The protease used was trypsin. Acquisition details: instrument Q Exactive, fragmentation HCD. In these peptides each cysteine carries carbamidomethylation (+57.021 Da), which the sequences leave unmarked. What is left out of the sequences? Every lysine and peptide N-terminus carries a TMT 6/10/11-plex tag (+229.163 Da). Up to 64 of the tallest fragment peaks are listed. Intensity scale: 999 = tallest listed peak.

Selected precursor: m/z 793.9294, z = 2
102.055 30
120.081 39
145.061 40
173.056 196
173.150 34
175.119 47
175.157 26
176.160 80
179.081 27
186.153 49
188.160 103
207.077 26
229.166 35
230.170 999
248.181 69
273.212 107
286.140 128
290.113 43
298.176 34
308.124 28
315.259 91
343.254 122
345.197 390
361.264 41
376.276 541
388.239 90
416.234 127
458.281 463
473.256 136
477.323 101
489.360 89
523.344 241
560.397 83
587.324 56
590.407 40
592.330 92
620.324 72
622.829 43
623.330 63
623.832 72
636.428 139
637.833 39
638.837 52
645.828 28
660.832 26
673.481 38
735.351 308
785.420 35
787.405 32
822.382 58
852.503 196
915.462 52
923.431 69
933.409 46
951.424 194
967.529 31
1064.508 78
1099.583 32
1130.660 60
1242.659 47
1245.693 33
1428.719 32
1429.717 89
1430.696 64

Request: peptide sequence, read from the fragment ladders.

Precursor m/z 793.9294 at 2+ works out to 1585.844 Da neutral mass.

y series read C-terminus first; origin at water plus a proton (19.018):
y1 376.276: +357.258 = K(+229.16)
y2 523.344: +147.068 = F
y3 636.428: +113.084 = L/I
y5 852.503: +216.075 = maybe D + T, or E + S; order not shown
y6 967.529: +115.026 = D
y ion 1242.659: +275.130 = maybe F + Q; order not shown
Difference between MH+ and the last y ion: 344.19 = D with the terminal +229.16

b ladder as read from the N-terminus, with a proton (1.007) as the base:
b1 345.197: +344.190 = D with the terminal +229.16
b2 416.234: +71.037 = A
b3 473.256: +57.022 = G
b4 620.324: +147.068 = F
b5 735.351: +115.027 = D
b6 822.382: +87.031 = S
b7 951.424: +129.042 = E
b8 1064.508: +113.084 = L/I
Interval from the last b ion to the full peptide (MH+ less H2O): 504.33 = maybe F + K(+229.16); order not shown

The matched peptide reads DAGFDSEIFK and has a calculated mass of 1585.839 Da. These steps cannot tell L from I.

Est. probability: 99%
Identified fragments:
mz,ion
230.170,intact tag
376.276,y1
345.197,b1
735.351,b5
523.344,y2
852.503,y5
951.424,b7
636.428,y3
473.256,b3
416.234,b2
592.330,a4
388.239,a2
1064.508,b8
620.324,b4
923.431,a7
822.382,b6
1242.659,y9
933.409,b7-18
120.081,immonium F
785.420,parent-17^2+
967.529,y6
102.055,immonium E
Looks chimeric with: LDEAEQLALK [z=2] - b2 458.281, y2 489.360, y3 560.397, b3 587.324, y4 673.481, b5 787.405, b6 915.462, b8 1099.583, y8 1130.660, y9 1245.693